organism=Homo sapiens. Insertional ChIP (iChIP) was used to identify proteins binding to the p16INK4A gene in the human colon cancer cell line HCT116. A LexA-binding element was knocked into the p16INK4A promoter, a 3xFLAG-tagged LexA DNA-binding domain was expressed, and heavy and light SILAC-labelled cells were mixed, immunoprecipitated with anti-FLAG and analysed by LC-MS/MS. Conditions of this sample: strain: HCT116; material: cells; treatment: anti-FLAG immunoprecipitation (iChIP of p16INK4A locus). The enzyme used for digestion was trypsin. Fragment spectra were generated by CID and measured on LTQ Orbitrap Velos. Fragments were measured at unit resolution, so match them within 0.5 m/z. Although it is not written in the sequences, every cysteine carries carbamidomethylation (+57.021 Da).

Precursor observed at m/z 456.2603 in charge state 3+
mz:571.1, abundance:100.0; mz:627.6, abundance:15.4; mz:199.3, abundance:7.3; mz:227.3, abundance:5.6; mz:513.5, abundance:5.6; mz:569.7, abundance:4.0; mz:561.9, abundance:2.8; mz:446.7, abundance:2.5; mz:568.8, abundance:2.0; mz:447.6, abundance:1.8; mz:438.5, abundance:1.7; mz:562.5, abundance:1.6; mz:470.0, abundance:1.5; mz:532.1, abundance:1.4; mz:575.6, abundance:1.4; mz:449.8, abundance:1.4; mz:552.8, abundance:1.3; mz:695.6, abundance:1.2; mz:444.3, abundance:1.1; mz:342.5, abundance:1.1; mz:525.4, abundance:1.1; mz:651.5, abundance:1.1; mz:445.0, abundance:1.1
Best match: LLDSSTVTHLFK(+6)
Confidence in the match: probable
Other possibilities: none in contention
PTMs: a heavy SILAC label on K12 | Molecular formula: C56[13C]6H101N15O19 | Calculated mass: 1365.7599 Da | Explained intensity: 83% | Protein's organism: Homo sapiens | Neutral mass: 1365.759 Da | Order not fixed by the main ion series: S4-K12
Assignments: 513.5 -> y9^2+, 571.1 -> y10^2+ +D, 627.6 -> y11^2+ +L, 227.3 -> b2 +LL, 561.9 -> y10-H2O^2+, 199.3 -> a2